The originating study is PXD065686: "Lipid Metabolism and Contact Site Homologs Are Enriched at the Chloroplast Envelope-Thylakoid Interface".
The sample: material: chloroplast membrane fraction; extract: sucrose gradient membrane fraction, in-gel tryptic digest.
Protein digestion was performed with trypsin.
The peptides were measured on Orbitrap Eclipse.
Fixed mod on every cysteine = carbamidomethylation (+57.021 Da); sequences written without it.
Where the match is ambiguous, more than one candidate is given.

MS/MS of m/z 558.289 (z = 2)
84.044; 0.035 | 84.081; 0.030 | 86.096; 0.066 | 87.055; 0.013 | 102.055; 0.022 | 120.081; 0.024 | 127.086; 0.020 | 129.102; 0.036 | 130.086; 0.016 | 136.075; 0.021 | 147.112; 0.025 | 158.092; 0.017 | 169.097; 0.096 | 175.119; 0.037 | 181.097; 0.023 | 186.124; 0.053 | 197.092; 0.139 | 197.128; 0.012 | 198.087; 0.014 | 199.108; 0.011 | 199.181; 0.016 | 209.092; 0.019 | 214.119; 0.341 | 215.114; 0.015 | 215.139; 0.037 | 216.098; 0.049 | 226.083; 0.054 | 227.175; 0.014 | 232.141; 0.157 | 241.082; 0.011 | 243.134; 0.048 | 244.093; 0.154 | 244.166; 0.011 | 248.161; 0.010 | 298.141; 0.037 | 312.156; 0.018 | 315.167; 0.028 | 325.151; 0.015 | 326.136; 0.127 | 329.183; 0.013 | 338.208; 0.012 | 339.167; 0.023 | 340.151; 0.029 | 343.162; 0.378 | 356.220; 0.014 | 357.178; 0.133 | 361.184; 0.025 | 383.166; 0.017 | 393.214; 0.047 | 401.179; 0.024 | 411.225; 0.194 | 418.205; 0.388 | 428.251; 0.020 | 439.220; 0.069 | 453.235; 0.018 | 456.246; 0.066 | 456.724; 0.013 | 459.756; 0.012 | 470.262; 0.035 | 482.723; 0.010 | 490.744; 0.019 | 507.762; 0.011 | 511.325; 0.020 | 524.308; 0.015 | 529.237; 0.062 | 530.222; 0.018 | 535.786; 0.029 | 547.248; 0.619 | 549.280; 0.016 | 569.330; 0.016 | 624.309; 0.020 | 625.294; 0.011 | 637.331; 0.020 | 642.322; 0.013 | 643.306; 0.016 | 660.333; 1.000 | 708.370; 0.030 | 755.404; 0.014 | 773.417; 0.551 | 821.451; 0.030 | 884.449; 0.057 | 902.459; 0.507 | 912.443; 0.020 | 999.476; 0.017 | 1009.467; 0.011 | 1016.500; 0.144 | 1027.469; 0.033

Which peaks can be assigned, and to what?
175.119 y1 | 232.141 y2 | 361.184 y3 | 418.205 y4 | 547.248 y5 | 660.333 y6 | 773.417 y7 | 902.459 y8 | 1016.500 y9 | 214.119 b2 | 343.162 b3 | 456.246 b4 | 569.330 b5 | 158.092 y1-NH3 | 215.114 y2-NH3 | 401.179 y4-NH3 | 529.237 y5-H2O | 530.222 y5-NH3 | 642.322 y6-H2O | 643.306 y6-NH3 | 999.476 y9-NH3 | 197.092 b2-NH3 | 325.151 b3-H2O | 326.136 b3-NH3 | 439.220 b4-NH3 | 186.124 a2 | 315.167 a3 | 428.251 a4 | 549.280 prec-H2O^2 | 199.181 internal LL-CO | 215.139 internal EL-CO | 216.098 internal NE-CO | 226.083 internal NE-H2O | 227.175 internal LL | 243.134 internal EL | 244.093 internal NE | 338.208 internal ELL-H2O | 339.167 internal NEL-H2O | 356.220 internal ELL | 357.178 internal NEL | 470.262 internal NELL | 84.044 imm E-H2O | 86.096 imm L/I | 87.055 imm N | 102.055 imm E

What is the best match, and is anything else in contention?
1. VNELLEGEGR (prob. 99%)

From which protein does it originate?
Cytochrome P450 97B1, chloroplastic (CYP97B1, Q43078, Pisum sativum), residues 206 to 215 (shared; other genes: 2).

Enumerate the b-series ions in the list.
b2, b3, b4 and b5.

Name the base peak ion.
The signal at m/z 660.333 is annotated y6: the last 6 residues (LEGEGR), charge 1+.

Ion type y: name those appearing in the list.
y1, y2, y3, y4, y5, y6, y7, y8 and y9.